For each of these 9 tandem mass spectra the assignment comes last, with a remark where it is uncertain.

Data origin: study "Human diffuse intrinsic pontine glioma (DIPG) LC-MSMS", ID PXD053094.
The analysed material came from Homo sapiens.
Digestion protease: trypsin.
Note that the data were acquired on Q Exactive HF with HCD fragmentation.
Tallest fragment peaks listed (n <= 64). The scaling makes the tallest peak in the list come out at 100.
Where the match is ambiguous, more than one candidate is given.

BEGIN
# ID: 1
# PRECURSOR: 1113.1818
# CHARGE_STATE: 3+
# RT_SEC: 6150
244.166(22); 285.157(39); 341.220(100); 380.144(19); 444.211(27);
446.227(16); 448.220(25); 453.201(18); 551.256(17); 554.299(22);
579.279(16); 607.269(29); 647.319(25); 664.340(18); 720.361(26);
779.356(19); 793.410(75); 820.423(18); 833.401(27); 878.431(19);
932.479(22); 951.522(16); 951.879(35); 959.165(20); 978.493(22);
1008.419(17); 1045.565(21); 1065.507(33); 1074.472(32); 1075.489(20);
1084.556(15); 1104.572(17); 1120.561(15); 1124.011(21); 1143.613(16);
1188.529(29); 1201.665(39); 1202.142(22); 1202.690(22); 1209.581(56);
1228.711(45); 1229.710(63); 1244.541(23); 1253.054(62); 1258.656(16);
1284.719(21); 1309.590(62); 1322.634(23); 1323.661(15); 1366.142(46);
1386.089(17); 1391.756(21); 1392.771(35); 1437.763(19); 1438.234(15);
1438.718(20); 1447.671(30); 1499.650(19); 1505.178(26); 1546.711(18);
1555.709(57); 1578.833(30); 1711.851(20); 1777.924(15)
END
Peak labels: 244.166 y2, 341.220 y3, 444.211 b4, 453.201 PPEE internal, 579.279 a5, 607.269 b5, 720.361 b6, 793.410 y7, 978.493 y10, 1074.472 y21²⁺, 1124.011 y22²⁺, 1188.529 y23²⁺, 1209.581 y13, 1244.541 y24-NH3²⁺, 1253.054 y24²⁺, 1309.590 y25²⁺, 1366.142 y26²⁺, 1447.671 y27²⁺, 1505.178 y28²⁺, 1546.711 y29-H2O²⁺, 1555.709 y29²⁺
Proposed sequence: NITDYLIEEVSAEEEELLGSSGGAPPEEPPK plus a calcium ion in place of two protons (+37.947 Da), site not determined 0.90

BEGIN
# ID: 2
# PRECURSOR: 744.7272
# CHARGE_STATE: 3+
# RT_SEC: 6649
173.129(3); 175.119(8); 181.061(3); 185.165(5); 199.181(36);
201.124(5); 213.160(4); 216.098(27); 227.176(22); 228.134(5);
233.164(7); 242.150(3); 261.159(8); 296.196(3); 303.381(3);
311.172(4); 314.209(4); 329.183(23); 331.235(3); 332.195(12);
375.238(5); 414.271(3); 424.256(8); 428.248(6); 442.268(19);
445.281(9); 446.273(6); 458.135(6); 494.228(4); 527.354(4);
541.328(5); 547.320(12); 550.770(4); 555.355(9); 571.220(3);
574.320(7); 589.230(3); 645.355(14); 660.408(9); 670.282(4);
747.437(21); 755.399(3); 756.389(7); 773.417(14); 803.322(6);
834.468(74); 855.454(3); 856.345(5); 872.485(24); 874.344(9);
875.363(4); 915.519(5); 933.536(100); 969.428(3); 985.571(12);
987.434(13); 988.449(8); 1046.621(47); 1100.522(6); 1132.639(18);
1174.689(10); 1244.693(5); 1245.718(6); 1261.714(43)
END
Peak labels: 332.195 y3, 428.248 y4-NH3, 445.281 y4, 458.135 b4-H2O, 571.220 b5-H2O, 574.320 y5, 589.230 b5, 645.355 y6, 670.282 b6-H2O, 755.399 y7-H2O, 756.389 y7-NH3, 773.417 y7, 803.322 b7, 855.454 y8-NH3, 856.345 b8-H2O, 872.485 y8, 874.344 b8, 969.428 b9-H2O, 985.571 y9, 987.434 b9, 1100.522 b10, 1132.639 y10, 1245.718 y11
Proposed sequence: E(+14.02)C(+57.02)DGLVDALIFIVQAEIGQK 0.50 / EC(+57.02)D(+14.02)GLVDALIFIVQAEIGQK 0.40
The fragments leave the site open.

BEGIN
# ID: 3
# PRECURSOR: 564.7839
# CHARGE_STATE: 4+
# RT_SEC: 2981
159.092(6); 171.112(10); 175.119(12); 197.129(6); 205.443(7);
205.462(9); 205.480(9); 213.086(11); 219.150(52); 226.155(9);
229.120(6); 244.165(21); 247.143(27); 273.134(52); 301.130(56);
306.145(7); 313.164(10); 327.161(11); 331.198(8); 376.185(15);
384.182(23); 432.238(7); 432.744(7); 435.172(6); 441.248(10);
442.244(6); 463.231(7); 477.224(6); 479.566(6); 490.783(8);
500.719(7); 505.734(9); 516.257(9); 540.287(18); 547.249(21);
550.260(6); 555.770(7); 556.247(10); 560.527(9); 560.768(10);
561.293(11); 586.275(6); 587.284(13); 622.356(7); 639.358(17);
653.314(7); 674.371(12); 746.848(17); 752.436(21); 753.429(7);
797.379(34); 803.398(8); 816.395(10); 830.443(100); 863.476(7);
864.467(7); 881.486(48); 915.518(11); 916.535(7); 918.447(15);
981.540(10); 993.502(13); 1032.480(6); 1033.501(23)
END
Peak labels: 159.092 imm. W, 226.155 y2-H2O, 244.165 y2, 327.161 b7²⁺, 331.198 y3, 384.182 b8²⁺, 477.224 b9²⁺, 505.734 b10²⁺, 516.257 b6, 547.249 b11-H2O²⁺, 556.247 b11²⁺, 560.527 parent-NH3⁴⁺, 561.293 y5, 653.314 b7, 674.371 y6, 918.447 y8
Proposed sequence: R(+14.02)GGSGSHNWGTVKDELTESPK 0.80 / another sequence or form 0.20

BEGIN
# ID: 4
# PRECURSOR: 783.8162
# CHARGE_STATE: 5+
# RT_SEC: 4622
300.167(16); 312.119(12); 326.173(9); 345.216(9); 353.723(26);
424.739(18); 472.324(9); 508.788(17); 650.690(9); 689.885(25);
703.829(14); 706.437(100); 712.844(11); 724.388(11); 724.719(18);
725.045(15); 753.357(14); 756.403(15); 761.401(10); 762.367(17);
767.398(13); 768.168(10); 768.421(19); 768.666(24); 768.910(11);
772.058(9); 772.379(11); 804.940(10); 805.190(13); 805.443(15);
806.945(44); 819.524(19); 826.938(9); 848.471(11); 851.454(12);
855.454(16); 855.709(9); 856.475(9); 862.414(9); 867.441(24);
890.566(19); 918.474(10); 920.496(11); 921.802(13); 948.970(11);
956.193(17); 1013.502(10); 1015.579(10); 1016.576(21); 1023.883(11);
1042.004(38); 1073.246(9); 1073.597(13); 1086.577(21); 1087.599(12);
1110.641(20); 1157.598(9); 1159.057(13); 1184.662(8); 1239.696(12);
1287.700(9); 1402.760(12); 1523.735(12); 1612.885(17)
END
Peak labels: 424.739 y7²⁺, 508.788 y9²⁺, 689.885 y13²⁺, 848.471 y7, 1016.576 y9, 1023.883 y29³⁺, 1087.599 y10, 1184.662 y11
Proposed sequence: GGNVGINSFGFGGSNVHIILRPNTQPPPAPAPH(+57.02)ATLPR 0.35 / another sequence or form 0.65

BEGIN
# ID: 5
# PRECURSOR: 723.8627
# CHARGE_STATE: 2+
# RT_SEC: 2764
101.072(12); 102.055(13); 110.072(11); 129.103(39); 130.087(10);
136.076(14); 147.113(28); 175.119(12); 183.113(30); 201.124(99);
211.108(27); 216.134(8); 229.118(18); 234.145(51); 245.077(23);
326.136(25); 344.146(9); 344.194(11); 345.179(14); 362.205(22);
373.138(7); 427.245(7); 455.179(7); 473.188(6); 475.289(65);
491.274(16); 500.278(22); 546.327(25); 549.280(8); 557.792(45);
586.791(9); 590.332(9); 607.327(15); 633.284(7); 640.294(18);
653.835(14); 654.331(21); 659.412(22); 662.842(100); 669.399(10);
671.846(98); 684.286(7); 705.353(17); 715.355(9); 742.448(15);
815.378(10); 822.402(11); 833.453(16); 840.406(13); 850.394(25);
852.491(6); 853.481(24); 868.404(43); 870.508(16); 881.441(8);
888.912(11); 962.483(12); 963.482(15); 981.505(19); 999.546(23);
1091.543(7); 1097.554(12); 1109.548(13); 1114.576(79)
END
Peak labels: 102.055 imm. E, 136.076 imm. Y, 175.119 y1, 590.332 y6, 705.353 y7, 715.355 parent-NH3²⁺, 833.453 y8, 962.483 y9
Proposed sequence: (-18.01)-EPLYEKDSSVAAR 0.35 / EARQNVAEVESSK 0.20 / another sequence or form 0.45
The evidence is split between these peptides.

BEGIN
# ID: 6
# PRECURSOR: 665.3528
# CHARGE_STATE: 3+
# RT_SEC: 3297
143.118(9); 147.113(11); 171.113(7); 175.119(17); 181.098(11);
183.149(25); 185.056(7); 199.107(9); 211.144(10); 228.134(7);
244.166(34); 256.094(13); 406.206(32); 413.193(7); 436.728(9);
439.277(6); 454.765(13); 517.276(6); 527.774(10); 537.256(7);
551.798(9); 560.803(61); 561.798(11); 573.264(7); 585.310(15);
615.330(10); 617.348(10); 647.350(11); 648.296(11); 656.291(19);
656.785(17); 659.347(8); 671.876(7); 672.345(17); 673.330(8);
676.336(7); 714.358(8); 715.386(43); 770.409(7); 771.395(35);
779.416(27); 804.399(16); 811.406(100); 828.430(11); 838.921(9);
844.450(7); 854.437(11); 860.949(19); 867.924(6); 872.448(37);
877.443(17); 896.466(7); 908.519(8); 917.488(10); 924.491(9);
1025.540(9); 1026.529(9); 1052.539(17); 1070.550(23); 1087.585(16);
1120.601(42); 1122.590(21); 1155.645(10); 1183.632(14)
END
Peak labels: 175.119 y1, 406.206 y7²⁺, 436.728 b7²⁺, 561.798 y10²⁺, 573.264 b4, 585.310 y5, 659.347 parent-H2O³⁺, 714.358 y6, 771.395 b6, 811.406 y7, 844.450 a7, 854.437 b7-H2O, 872.448 b7, 924.491 y8, 1025.540 y9, 1052.539 b9-H2O, 1070.550 b9, 1122.590 y10, 1155.645 a10, 1183.632 b10
Proposed sequence: TRE(+57.02)EVVTPTLPEHTATR 0.35 / TREE(+57.02)VVTPTLPEHTATR 0.35 / another sequence or form 0.30
The fragments leave the site open.

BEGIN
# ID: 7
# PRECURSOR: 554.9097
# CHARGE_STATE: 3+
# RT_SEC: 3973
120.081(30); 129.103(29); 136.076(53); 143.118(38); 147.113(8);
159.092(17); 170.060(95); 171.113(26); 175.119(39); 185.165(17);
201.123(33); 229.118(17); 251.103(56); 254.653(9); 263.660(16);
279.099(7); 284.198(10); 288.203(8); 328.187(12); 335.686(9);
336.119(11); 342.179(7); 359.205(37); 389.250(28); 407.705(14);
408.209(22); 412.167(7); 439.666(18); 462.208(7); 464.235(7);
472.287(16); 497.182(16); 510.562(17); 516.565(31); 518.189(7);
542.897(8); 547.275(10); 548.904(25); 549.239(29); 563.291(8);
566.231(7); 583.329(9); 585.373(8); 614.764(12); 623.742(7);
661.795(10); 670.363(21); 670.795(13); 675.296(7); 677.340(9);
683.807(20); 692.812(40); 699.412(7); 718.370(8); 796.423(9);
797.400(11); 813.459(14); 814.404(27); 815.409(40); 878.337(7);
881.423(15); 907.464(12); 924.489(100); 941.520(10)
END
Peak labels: 136.076 imm. Y, 175.119 y1, 251.103 a2, 254.653 y4-H2O²⁺, 263.660 y4²⁺, 279.099 b2, 288.203 y2, 335.686 y6²⁺, 336.119 b3, 389.250 y3, 462.208 y12³⁺, 516.565 y13³⁺, 548.904 parent-H2O³⁺, 549.239 parent-NH3³⁺, 583.329 y5, 614.764 y10²⁺, 670.363 y6, 683.807 y12-H2O²⁺, 692.812 y12²⁺, 878.337 b7
Proposed sequence: DYGVYLEDSGHTLR plus a calcium ion in place of two protons (+37.947 Da), site not determined 0.90

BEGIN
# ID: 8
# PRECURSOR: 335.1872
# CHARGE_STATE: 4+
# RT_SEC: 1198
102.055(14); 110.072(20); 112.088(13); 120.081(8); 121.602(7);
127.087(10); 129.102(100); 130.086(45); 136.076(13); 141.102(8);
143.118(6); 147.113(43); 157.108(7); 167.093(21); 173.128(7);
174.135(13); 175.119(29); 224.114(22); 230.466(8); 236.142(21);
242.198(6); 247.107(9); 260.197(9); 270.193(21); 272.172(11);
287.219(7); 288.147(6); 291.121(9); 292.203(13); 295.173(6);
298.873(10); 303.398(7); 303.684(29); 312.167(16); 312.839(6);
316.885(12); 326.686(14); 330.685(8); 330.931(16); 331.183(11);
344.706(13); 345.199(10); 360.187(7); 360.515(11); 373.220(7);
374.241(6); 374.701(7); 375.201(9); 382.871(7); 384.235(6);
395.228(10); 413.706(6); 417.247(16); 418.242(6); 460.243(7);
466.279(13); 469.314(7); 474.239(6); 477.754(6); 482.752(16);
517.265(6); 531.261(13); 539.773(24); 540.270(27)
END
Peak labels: 102.055 imm. E, 110.072 imm. H, 112.088 imm. R-NH3, 127.087 b2-NH3²⁺, 129.102 y1-H2O, 130.086 y1-NH3, 147.113 y1, 236.142 b5³⁺, 242.198 a2, 260.197 y2, 270.193 b2, 330.685 parent-H2O⁴⁺, 330.931 parent-NH3⁴⁺, 331.183 parent-NH3⁴⁺ isotope, 344.706 b5-H2O²⁺, 345.199 b5-NH3²⁺, 360.187 b8³⁺, 374.241 y3, 384.235 b3, 413.706 y6²⁺, 474.239 b7-NH3²⁺, 477.754 y7²⁺, 482.752 b7²⁺, 531.261 b8-NH3²⁺, 539.773 b8²⁺, 540.270 b8²⁺ isotope
Proposed sequence: RLNKH(+57.02)EENLK 0.35 / RLNKHEE(+57.02)NLK 0.20 / RLNKHE(+57.02)ENLK 0.20 / another sequence or form 0.25
The fragments leave the site open.

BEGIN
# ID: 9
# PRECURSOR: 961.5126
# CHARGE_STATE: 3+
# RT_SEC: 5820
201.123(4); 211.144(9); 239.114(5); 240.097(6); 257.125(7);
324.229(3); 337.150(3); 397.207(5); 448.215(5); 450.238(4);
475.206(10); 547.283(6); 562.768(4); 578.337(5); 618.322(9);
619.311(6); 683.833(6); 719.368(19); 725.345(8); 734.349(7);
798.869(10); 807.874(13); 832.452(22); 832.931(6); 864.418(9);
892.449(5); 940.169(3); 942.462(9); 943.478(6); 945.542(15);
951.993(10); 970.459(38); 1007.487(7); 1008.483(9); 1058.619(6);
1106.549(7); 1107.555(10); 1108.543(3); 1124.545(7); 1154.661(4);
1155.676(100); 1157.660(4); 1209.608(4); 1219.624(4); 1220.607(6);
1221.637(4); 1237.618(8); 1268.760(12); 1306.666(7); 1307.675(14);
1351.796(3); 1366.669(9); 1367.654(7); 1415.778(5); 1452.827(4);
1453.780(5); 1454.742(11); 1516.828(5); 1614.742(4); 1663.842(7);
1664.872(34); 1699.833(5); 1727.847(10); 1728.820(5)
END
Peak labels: 211.144 LP internal, 324.229 LPL internal, 397.207 PGLE internal, 448.215 y4, 475.206 b4, 547.283 y5, 562.768 b11²⁺, 578.337 y11²⁺, 618.322 y6, 619.311 b12²⁺, 683.833 b13²⁺, 719.368 y7, 725.345 b14-H2O²⁺, 734.349 b14²⁺, 798.869 b15-H2O²⁺, 807.874 b15²⁺, 832.452 y8, 864.418 b16²⁺, 940.169 parent-CH4SO³⁺, 942.462 a9, 945.542 y9, 970.459 b9, 1058.619 y10, 1124.545 b11, 1155.676 y11, 1237.618 b12, 1268.760 y12, 1351.796 y13-CH4SO, 1366.669 b13, 1415.778 y13, 1516.828 y14, 1614.742 b15
Proposed sequence: C(+57.02)GSR(+14.02)PPPGFPGLETM(+15.99)LPLLLTAVSEGR 0.85 / another sequence or form 0.15
Explained intensity: 62%
Bond coverage: 15 of 26